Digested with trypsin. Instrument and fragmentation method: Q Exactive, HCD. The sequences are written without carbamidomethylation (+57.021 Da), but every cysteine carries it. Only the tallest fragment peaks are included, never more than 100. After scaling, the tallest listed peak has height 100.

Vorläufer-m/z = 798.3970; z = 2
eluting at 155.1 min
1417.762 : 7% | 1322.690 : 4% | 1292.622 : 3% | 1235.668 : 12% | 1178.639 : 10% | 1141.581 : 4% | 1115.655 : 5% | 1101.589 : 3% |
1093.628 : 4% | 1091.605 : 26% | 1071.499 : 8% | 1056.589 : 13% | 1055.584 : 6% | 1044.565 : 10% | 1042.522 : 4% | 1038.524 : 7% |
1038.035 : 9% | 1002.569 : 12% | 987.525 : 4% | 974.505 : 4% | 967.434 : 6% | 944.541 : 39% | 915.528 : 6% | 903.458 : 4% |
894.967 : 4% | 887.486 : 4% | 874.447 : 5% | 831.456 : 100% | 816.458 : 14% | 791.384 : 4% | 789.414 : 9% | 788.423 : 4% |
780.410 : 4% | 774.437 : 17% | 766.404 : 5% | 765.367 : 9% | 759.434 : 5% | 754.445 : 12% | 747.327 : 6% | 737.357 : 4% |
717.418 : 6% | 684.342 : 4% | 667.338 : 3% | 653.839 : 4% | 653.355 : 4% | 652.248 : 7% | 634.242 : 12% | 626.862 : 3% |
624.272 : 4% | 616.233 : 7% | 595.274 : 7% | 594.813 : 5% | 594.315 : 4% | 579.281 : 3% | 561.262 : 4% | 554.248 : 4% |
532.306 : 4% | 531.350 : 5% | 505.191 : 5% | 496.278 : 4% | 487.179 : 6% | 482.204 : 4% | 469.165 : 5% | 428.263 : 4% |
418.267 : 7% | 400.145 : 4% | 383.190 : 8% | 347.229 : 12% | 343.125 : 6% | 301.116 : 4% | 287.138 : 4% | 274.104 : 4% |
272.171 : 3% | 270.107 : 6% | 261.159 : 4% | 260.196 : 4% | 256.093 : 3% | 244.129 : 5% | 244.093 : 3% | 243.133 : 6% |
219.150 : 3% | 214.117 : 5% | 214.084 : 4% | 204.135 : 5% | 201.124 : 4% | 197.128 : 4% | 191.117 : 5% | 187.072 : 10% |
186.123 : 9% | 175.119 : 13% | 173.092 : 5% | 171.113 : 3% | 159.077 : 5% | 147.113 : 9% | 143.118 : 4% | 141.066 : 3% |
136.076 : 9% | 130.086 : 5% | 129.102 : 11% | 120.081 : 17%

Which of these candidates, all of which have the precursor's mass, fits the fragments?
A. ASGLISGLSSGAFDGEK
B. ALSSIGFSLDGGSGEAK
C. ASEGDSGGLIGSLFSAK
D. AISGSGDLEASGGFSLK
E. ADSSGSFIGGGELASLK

Option E: ADSSGSFIGGGELASLK.

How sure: 0.99
Peak labels: [(147.113, "y1"), (260.196, "y2"), (347.229, "y3"), (418.267, "y4"), (531.350, "y5"), (717.418, "y7"), (774.437, "y8"), (831.456, "y9"), (944.541, "y10"), (1091.605, "y11"), (1178.639, "y12"), (1235.668, "y13"), (1322.690, "y14"), (187.072, "b2"), (274.104, "b3"), (505.191, "b6"), (652.248, "b7"), (129.102, "y1-H2O"), (130.086, "y1-NH3"), (256.093, "b3-H2O"), (343.125, "b4-H2O"), (400.145, "b5-H2O"), (487.179, "b6-H2O"), (634.242, "b7-H2O"), (747.327, "b8-H2O"), (159.077, "a2"), (143.118, "IG-CO internal"), (171.113, "IG internal"), (201.124, "SL internal"), (243.133, "EL internal"), (244.093, "GGE internal"), (261.159, "FI internal"), (301.116, "GGGE internal"), (120.081, "immonium F")]